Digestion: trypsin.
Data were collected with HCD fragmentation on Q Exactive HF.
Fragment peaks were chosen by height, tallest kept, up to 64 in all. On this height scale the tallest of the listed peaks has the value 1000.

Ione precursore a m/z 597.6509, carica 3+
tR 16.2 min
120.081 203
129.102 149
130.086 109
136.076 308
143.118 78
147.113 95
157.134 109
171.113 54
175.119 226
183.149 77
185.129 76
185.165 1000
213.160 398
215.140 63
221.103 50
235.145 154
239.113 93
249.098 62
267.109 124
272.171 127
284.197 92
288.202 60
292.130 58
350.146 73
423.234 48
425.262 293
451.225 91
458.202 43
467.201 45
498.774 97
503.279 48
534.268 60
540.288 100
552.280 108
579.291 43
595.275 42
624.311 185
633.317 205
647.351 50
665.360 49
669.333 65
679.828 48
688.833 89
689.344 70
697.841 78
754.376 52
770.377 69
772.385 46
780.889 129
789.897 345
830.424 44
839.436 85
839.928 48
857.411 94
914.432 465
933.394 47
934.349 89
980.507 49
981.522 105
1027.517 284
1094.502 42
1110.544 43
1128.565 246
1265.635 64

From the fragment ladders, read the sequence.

The precursor at m/z 597.6509 with charge 3+ has a neutral mass of 1789.931 Da.

Start at 19.018 (water plus a proton) and follow the y series from the C-terminus:
y1 175.119: +156.101 = R
y2 288.202: +113.083 = L/I
y3 425.262: +137.060 = H
y4 540.288: +115.026 = D
y5 669.333: +129.045 = E
y6 770.377: +101.044 = T
y7 857.411: +87.034 = S
y8 914.432: +57.021 = G
y9 1027.517: +113.085 = L/I
y10 1128.565: +101.048 = T
y11 1265.635: +137.070 = H
Going from the last y ion to the whole peptide (MH+): 525.30 = a gap, left open

The b series is read from the N-terminus and starts from a proton (1.007):
b2 213.160: +212.153 = a gap (could be L/I + V, in either order)
b3 284.197: +71.037 = A

Between the cleavages of b 284.197 and y 1265.635, by the precursor mass: 242.11 = a gap (could be E + L/I, or N + Q, in either order)

These singly charged ions give only part of the sequence: [gap 212.153]A[gap 242.11]HTLGSTEDHLR. Any L could be I.

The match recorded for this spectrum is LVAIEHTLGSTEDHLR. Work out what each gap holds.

212.153 Da is LV, whose residues add up to 212.152.
242.11 Da is IE, whose residues add up to 242.127.
The whole peptide comes to 1789.932 Da, against 1789.931 measured.

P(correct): 99%
Ions assigned:
mz,ion
143.118,internal-VA-CO
157.134,internal-AI-CO
171.113,internal-VA
175.119,y1
185.129,internal-AI
185.165,a2
213.160,b2
215.140,internal-TL
221.103,internal-HT-H2O
239.113,internal-HT
249.098,internal-EH-H2O
267.109,internal-EH
284.197,b3
288.202,y2
425.262,y3
540.288,y4
624.311,y11-H2O²⁺
633.317,y11²⁺
669.333,y5
688.833,y12-H2O²⁺
697.841,y12²⁺
754.376,y13²⁺
770.377,y6
780.889,y14-H2O²⁺
789.897,y14²⁺
830.424,y15-H2O²⁺
839.436,y15²⁺
857.411,y7
914.432,y8
1027.517,y9
1110.544,y10-H2O
1128.565,y10
1265.635,y11